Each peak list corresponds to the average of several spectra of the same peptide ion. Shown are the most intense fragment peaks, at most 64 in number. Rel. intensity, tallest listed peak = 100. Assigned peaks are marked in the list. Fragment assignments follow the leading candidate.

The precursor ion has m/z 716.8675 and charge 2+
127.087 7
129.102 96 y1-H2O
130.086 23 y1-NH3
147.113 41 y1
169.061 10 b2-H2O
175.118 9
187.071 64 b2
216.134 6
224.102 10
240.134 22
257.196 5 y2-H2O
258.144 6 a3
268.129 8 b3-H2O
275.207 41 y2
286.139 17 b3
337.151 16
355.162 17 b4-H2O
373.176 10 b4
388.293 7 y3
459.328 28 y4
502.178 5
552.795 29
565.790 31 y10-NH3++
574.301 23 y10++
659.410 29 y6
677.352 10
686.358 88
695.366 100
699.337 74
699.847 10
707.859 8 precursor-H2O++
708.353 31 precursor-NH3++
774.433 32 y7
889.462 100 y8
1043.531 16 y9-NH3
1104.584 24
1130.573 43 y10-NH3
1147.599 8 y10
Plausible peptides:
1. EGVSK[+43.0058]DDAEALKK, 0.99
PTMs: carbamylation on K5
Elemental formula: C59H101N17O24
Matched intensity: 63%
Bonds covered: 10 of 12
Protein match: Large ribosomal subunit protein bL12 (rplL, P0A7K2)
Taxon: Escherichia coli
Order taken from the database: E1-G2, A8-E9

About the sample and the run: Sampled organism(s): Escherichia coli. Fragmentation | HCD.